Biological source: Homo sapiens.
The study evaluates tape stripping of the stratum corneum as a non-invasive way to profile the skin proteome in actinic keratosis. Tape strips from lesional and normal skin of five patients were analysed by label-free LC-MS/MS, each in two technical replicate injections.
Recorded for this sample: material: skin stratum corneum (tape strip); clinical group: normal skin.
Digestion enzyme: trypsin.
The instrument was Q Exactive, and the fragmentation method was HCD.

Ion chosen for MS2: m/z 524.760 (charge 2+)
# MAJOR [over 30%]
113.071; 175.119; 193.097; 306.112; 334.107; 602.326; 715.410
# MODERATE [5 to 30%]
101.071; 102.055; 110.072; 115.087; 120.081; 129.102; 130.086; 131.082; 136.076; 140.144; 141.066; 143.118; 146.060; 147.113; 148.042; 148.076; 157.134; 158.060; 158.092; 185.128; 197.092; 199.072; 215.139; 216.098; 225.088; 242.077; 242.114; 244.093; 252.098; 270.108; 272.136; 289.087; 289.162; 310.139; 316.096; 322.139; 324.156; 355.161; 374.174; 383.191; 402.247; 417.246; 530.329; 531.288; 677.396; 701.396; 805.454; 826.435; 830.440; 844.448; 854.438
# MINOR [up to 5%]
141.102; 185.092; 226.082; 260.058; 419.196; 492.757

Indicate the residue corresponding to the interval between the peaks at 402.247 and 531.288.
Taking the difference yields 129.041, in agreement with glutamate (E), residue mass 129.043.

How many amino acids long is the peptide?
The peptide is 8 residues long.

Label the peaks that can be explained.
602.33 y5; 715.41 y6; 306.11 a2; 334.11 b2; 175.12 y1; 531.29 y4; 402.25 y3; 844.45 y7; 270.11 b2-CH4SO; 289.16 y2; 102.06 imm. E; 272.14 y2-NH3; 158.09 y1-NH3; 316.10 b2-H2O; 383.19 b3-CH4SO; 826.44 y7-H2O; 492.76 precursor-CH4SO++; 419.20 a3

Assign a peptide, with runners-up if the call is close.
(+57.02)-M(+15.99)EIAELNR (high)

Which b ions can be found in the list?
b2.

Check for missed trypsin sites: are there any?
None were missed.